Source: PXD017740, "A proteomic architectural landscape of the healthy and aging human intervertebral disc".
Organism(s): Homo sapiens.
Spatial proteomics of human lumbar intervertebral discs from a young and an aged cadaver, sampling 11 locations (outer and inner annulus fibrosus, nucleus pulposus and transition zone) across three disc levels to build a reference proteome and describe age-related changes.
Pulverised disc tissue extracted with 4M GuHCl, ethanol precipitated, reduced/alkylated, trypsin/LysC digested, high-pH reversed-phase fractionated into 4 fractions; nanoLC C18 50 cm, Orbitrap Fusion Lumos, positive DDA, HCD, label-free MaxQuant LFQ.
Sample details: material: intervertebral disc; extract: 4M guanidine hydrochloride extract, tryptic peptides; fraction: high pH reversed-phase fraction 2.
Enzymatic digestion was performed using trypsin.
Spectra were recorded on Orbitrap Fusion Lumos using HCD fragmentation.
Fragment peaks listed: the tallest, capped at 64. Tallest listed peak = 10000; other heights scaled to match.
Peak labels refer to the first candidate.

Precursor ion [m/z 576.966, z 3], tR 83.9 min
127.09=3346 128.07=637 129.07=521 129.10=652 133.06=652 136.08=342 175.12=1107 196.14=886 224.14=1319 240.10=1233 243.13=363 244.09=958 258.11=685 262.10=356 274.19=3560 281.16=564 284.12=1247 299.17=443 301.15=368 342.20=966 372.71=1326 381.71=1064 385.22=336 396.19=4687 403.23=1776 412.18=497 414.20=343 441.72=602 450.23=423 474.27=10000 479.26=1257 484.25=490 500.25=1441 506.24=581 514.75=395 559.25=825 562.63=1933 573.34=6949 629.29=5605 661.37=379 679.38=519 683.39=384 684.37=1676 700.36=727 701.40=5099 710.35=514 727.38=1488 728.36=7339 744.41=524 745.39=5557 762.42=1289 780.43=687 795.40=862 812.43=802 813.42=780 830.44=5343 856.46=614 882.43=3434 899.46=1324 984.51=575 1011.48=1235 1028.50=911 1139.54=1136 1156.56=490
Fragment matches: 175.12 [y1 +R], 274.19 [y2 +V], 403.23 [y3 +E], 474.27 [y4 +A], 573.34 [y5 +V], 701.40 [y6 +Q], 830.44 [y7 +E], 385.22 [b3 +DRL], 500.25 [b4 +D], 629.29 [b5 +E], 728.36 [b6 +V], 899.46 [b7 +K[Carbamyl]], 450.23 [b7++], 1028.50 [b8 +E], 514.75 [b8++], 1156.56 [b9 +Q], 683.39 [y6-H2O], 684.37 [y6-NH3], 342.20 [y6-H2O++], 812.43 [y7-H2O], 813.42 [y7-NH3], 984.51 [y8-NH3], 710.35 [b6-H2O], 882.43 [b7-NH3], 441.72 [b7-NH3++], 1011.48 [b8-NH3], 506.24 [b8-NH3++], 1139.54 [b9-NH3], 700.36 [a6], 240.10 [internal-EQ-H2O], 258.11 [internal-EQ], 299.17 [internal-QVA], 301.15 [internal-K[Carbamyl]E]
What it could be:
1. DRLDEVK[Carbamyl]EQVAEVR | very likely
Mods: carbamylation on K7; Chemical formula: C71H121N23O27; Monoisotopic mass: 1727.8802 Da; Backbone bonds with an ion: 11 of 13; Measured neutral mass: 1727.876 Da